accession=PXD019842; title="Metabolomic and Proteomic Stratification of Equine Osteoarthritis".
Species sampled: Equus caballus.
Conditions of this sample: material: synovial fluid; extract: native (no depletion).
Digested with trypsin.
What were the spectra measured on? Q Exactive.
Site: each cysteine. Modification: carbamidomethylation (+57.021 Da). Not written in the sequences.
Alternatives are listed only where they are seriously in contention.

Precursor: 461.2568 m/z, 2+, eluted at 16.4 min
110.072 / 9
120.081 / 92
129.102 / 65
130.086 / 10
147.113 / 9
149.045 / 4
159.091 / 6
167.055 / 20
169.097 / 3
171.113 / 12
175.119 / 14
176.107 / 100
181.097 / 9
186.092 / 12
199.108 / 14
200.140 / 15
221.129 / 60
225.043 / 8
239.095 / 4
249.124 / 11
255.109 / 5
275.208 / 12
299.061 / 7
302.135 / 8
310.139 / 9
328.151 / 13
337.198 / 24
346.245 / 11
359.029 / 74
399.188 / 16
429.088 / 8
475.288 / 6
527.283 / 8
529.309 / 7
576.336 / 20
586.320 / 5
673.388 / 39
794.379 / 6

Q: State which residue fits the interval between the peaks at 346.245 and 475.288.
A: Between the peaks lies a gap of 129.043, matching glutamate (E), for which the residue mass is 129.043.

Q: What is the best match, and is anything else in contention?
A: FTPTEAKK
Assignment confidence: almost certain, 99%
Alternatives: -

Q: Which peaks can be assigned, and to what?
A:
m/z 120.081: F immonium
m/z 129.102: y1-H2O
m/z 130.086: y1-NH3
m/z 147.113: y1
m/z 221.129: a2
m/z 249.124: b2
m/z 275.208: y2
m/z 302.135: int TEA
m/z 310.139: int PTE-H2O
m/z 328.151: int PTE
m/z 337.198: y6 2+
m/z 346.245: y3
m/z 399.188: int PTEA
m/z 475.288: y4
m/z 527.283: int PTEAK
m/z 576.336: y5
m/z 673.388: y6